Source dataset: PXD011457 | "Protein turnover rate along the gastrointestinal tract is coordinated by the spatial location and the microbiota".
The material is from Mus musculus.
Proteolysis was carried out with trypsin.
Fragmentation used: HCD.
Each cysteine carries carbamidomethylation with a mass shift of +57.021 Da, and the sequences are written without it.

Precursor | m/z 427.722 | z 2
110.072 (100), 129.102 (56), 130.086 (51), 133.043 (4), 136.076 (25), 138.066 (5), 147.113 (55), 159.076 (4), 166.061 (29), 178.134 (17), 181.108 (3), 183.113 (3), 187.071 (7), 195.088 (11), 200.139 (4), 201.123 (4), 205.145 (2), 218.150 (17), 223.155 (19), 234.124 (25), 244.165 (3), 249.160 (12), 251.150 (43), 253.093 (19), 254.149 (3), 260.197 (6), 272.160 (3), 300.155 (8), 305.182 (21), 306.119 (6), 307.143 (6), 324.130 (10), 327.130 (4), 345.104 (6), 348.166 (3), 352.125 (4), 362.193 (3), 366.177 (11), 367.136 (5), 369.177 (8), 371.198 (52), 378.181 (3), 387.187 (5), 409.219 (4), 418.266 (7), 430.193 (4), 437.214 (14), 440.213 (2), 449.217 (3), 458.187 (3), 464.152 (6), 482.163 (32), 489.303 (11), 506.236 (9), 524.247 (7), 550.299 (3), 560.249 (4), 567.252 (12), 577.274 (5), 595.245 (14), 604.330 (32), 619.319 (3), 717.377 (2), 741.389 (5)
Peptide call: HGGDDIIK [very strong]
Modifications: none | Theoretical neutral mass: 853.4294 Da | Intensity explained: 41% | Observed mass: 853.429 Da | Residues whose order the peaks leave open: G3-D4
Peak annotations:
immonium H	110.07
y1-H2O	129.10
y1-NH3	130.09
y1	147.11
b2	195.09
y2	260.20
int. GGDD	345.10
b4	367.14
b5-H2O	464.15
b5	482.16
a6	567.25
b6	595.25
y7	717.38
Apparently also in the isolation window: LHDALSAK (2+, m/z 427.74): y2 218.15, b2 251.15, y3 305.18, b3 366.18, y4 418.27, b4 437.21, y5 489.30, b5 550.30, y6 604.33, y7 741.39